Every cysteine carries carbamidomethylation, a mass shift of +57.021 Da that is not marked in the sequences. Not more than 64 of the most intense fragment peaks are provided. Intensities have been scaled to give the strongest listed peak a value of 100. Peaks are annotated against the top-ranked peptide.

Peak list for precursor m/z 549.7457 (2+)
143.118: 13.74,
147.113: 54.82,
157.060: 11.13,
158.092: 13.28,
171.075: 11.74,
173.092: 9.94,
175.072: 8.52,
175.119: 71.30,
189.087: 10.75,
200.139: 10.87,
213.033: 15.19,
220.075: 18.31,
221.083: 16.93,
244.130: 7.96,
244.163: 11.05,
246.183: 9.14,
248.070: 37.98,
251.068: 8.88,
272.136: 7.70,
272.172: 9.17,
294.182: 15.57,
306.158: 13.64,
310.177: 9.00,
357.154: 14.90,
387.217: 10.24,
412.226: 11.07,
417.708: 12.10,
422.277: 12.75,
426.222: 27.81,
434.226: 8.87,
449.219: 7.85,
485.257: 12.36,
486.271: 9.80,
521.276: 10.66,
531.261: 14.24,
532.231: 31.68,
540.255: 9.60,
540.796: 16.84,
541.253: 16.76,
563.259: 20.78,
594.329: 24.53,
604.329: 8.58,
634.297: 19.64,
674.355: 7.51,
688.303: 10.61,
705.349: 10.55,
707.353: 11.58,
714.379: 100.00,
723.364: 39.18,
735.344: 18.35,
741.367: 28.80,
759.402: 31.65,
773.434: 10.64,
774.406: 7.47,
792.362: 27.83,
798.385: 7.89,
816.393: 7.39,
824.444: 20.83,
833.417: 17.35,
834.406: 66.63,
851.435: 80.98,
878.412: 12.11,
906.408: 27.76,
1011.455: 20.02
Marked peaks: [(851.44, "y7"), (834.41, "y7-NH3"), (147.11, "y1"), (723.36, "y6"), (248.07, "b2"), (426.22, "y7 2+"), (594.33, "y5"), (1011.46, "y8"), (220.08, "a2"), (833.42, "y7-H2O"), (294.18, "y2"), (422.28, "y3"), (417.71, "y7-NH3 2+"), (705.35, "y6-H2O")]
Peptide candidates:
- SCQEGDKFK (99%)
Modified residues: only the fixed ones; Chemical formula: C45H71N13O17S; Intensity explained: 35%; Taxon: Homo sapiens; Measured neutral mass: 1097.477 Da; Termini: one end was not made by the enzyme; Residues whose order the peaks leave open: G5-D6

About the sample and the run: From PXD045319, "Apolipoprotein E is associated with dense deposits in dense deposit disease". The sample was prepared from Homo sapiens. Recorded for this sample: material: laser-microdissected glomeruli (FFPE kidney biopsy); clinical group: dense deposit disease. Protease: trypsin.